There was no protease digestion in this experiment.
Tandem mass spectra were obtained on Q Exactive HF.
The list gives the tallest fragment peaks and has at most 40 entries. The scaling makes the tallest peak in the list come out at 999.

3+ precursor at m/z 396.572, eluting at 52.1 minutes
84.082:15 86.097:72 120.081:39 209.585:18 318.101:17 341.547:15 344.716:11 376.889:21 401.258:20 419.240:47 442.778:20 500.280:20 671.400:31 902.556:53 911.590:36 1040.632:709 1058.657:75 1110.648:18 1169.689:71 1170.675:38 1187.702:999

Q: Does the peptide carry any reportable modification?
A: No, nothing to report.

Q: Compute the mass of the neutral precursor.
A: Subtract 1.00728 from the m/z and multiply the result by 3: 1186.694 Da.

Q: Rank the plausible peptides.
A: ERTILRPRF
Probability: 99%

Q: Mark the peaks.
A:
86.097 → immonium L/I
120.081 → immonium F
344.716 → y5++
401.258 → y6++
419.240 → y3
442.778 → y7-H2O++
500.280 → b4
671.400 → y5-NH3
902.556 → y7
1058.657 → y8
1187.702 → parent

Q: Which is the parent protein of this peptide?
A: Mesothelin (MSLN, Q13421), residues 285 to 293.

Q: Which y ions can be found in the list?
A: y3, y5, y6, y7 and y8.

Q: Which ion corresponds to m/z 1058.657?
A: For m/z 1058.657, the assignment is y8: the last 8 residues (RTILRPRF), charge 1+.

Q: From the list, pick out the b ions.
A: b4.